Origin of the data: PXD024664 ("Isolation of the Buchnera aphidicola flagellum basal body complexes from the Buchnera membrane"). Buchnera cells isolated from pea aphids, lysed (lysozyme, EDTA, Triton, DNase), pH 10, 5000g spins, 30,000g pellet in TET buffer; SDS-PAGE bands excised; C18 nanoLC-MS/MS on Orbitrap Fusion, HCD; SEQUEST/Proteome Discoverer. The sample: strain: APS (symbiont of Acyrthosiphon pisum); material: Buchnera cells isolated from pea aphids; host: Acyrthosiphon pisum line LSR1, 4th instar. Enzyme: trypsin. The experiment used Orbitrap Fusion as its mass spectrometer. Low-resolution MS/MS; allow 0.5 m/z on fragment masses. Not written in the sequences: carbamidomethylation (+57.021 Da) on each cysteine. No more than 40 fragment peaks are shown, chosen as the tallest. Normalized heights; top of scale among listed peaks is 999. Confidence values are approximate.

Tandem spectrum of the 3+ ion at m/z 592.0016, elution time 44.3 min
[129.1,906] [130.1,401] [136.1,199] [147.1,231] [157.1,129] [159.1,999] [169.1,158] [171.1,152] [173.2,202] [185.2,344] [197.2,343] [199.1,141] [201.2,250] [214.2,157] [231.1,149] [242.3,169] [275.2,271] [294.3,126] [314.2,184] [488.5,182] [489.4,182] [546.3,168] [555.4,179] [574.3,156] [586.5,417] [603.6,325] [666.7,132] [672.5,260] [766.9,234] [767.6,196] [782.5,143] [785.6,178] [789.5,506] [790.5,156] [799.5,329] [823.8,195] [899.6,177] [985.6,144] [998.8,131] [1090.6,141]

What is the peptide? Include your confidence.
{"KISLLEDWWNTIKK": "high, 99%"}

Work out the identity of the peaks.
| m/z | ion |
|---|---|
| 129.1 | y_1-H2O |
| 147.1 | y_1 |
| 159.1 | Imm-W |
| 214.2 | a_2 |
| 242.3 | b_2 |
| 275.2 | y_2 |
| 488.5 | y_7++ |
| 489.4 | y_4 |
| 546.3 | y_8++ |
| 555.4 | b_5 |
| 603.6 | y_5 |
| 766.9 | y_12++ |
| 782.5 | b_7-NH3 |
| 789.5 | y_6 |
| 790.5 | y_6 M+1 |
| 799.5 | b_7 |
| 823.8 | y_13++ |
| 985.6 | b_8 |
| 1090.6 | y_8 |

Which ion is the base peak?
At m/z 159.1 the ion is Imm-W, which denotes the immonium ion of tryptophan.

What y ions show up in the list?
y1, y2, y4, y5, y6, y7, y8, y12 and y13.

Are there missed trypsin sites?
After K1 and K13; 2 in total.

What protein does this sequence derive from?
Acetolactate synthase large subunit (ilvI, P57321), residues 340 to 353.